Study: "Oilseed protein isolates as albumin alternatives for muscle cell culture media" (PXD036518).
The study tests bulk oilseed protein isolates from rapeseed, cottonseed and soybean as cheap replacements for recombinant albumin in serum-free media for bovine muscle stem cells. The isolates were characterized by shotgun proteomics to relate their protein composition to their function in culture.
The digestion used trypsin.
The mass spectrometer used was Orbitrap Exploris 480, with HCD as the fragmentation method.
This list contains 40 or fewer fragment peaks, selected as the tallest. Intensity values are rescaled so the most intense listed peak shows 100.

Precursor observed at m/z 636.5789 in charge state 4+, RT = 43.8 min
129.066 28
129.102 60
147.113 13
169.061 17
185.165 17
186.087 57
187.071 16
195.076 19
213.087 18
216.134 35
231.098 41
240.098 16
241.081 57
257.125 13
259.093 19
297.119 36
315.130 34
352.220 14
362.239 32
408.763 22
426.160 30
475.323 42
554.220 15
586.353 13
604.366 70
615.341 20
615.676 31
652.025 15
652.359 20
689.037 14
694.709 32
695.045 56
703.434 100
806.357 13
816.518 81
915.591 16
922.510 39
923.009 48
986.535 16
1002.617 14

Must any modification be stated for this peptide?
None.

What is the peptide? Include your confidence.
EEGQQQGEERLQESVIVEISKK (99%)

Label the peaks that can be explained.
{"y6": 703.43, "y7": 816.52, "y5": 604.37, "y1-H2O": 129.10, "b2-H2O": 241.08, "int. GQ": 186.09, "y16++ isotope": 923.01, "y4": 475.32, "a2": 231.10, "y16++": 922.51, "int. EGQ-H2O": 297.12, "int. SK": 216.13, "int. EGQ": 315.13, "y3": 362.24, "y16+++ isotope": 615.68, "b4-H2O": 426.16, "y7++": 408.76, "y16+++": 615.34, "b2": 259.09, "int. EG-H2O": 169.06, "y8": 915.59, "y17++": 986.54, "int. EG": 187.07, "b5-H2O": 554.22, "y9": 1002.62, "y6++": 352.22, "int. QQ": 257.13, "y1": 147.11, "y5-H2O": 586.35}

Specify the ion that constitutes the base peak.
At m/z 703.434: y6, corresponding to the last 6 residues (VEISKK), charge 1+.

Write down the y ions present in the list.
y1, y3, y4, y5, y6, y7, y8, y9, y16 and y17.

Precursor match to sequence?
The calculated m/z equals 636.5791; accordingly, the error equals -0.4 ppm.

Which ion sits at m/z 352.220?
The signal at m/z 352.220 is annotated y6++: the last 6 residues (VEISKK), charge 2+.